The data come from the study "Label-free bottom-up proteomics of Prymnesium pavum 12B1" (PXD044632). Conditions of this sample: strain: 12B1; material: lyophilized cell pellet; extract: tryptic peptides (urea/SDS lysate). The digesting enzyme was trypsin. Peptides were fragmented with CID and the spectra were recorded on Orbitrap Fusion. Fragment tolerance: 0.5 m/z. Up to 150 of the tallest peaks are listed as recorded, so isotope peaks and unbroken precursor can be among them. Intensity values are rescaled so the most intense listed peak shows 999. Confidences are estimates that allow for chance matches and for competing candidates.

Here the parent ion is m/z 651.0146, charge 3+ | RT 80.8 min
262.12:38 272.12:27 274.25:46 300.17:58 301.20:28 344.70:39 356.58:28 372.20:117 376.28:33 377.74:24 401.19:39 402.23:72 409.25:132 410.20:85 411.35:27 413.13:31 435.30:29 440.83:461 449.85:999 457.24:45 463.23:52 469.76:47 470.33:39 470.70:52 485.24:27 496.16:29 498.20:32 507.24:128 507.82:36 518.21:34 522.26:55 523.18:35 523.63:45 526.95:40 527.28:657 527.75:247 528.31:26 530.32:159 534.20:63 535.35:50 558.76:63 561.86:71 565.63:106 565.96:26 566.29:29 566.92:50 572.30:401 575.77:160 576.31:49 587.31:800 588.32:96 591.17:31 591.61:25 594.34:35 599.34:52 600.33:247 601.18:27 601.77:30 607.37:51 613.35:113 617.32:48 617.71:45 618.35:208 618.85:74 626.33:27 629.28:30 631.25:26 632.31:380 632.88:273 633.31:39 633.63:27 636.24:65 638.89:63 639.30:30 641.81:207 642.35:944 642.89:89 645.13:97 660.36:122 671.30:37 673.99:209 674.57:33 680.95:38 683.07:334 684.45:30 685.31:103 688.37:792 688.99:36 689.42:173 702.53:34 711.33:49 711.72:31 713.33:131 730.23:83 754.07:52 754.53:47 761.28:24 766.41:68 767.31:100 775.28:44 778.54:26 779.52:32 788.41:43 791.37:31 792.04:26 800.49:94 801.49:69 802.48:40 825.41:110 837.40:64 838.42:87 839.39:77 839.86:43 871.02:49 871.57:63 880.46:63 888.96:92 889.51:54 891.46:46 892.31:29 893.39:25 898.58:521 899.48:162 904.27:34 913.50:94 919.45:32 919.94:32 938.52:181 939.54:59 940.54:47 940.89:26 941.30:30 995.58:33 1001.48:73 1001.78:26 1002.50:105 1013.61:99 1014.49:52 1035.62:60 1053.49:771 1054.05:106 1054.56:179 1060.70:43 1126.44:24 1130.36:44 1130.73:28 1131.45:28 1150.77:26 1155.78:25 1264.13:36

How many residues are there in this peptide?
The peptide has 18 residues.

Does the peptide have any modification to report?
Nope.

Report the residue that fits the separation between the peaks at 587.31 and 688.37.
Peak-to-peak difference 101.06; matches threonine (T), residue mass 101.05.

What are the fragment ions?
449.85 [y8^2+] | 587.31 [y5] | 688.37 [y6] | 1053.49 [b10] | 527.28 [b10^2+] | 898.58 [y8] | 632.31 [b12^2+] | 683.07 [b13^2+] | 673.99 [b13-H2O^2+] | 938.52 [b9] | 899.48 [y8 M+1] | 575.77 [b11^2+] | 530.32 [y4] | 507.24 [y9^2+] | 613.35 [y17^3+] | 825.41 [b8] | 1013.61 [y9] | 645.13 [parent-H2O^3+] | 588.32 [y5 M+1] | 888.96 [b17^2+] | 402.23 [y3] | 939.54 [b9 M+1] | 1014.49 [y9 M+1] | 274.25 [y2]

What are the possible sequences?
LPGSVHYALDPLTGQQVR (confidence 99%)

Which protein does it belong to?
SURP motif domain-containing protein (AB1Y20_019295, A0AB34JRE1), residues 349 to 366.

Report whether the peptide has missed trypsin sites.
None present.

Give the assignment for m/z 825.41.
m/z 825.41 is assigned as b8, that is, the first 8 residues (LPGSVHYA), charge 1+.